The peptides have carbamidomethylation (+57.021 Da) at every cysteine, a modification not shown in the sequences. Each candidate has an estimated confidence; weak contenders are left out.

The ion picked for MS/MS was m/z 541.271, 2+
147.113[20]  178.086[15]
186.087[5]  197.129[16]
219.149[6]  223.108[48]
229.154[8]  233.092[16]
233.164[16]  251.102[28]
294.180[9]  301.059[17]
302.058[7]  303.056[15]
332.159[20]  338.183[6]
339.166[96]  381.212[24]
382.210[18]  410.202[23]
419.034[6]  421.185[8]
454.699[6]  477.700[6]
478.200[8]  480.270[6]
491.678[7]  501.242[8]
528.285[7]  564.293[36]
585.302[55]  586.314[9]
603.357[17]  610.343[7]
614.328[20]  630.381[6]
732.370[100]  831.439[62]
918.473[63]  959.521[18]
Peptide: YSVFGFSFK - high
Modifications: none
Formula: C55H72N10O13
Theoretical neutral mass: 1080.5280 Da
Bonds covered: 8 of 8
Taxon: Homo sapiens
Ions assigned: 147.11 is y1, 223.11 is a2, 233.09 is b2-H2O, 251.10 is b2, 294.18 is y2, 332.16 is b3-H2O, 381.21 is y3, 528.29 is y4, 585.30 is y5, 732.37 is y6, 831.44 is y7, 918.47 is y8

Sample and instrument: The specimen is from Homo sapiens. The sample: strain: NB4; material: cells; medium: RPMI-1640; method: label-free nanoLC-MS/MS, Q Exactive, Top10 HCD. Tandem mass spectra were obtained by HCD.